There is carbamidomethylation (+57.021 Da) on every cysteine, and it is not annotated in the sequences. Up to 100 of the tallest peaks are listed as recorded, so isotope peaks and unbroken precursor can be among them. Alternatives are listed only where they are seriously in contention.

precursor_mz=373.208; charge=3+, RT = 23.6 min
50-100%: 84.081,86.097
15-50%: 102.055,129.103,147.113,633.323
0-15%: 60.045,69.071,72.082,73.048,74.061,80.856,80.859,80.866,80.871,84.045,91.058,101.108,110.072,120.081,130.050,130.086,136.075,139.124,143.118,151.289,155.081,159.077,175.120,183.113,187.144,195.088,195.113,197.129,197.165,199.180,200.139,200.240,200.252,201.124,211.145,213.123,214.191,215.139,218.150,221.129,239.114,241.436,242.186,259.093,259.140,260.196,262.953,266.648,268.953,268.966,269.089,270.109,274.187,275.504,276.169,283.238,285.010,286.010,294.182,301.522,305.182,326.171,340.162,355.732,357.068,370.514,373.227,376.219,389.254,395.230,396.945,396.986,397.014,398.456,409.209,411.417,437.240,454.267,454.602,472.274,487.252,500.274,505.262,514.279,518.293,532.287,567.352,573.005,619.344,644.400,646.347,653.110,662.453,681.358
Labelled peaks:
mz,ion
147.113,y1
74.061,y1 2+
218.150,y2
305.182,y3
376.219,y4
505.262,y5
242.186,b2
500.274,b4
129.103,y1-H2O
130.086,y1-NH3
200.139,y2-H2O
201.124,y2-NH3
487.252,y5-H2O
101.108,a1
214.191,a2
472.274,a4
60.045,imm. S
84.045,imm. E-H2O
84.081,imm. K-NH3
86.097,imm. L/I
102.055,imm. E
Peptide matches:
1) KIEELEASAK (confidence 99%)
Molecular formula: C48H84N12O18
Explained intensity: 58%
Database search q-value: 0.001
Precursor neutral mass: 1116.602 Da
Order not shown by the fragments: K1-I2

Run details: Experimental condition: organism: Treponema phagedenis; material: cell pellet. The protease here was trypsin. The mass spectrometer was Q Exactive.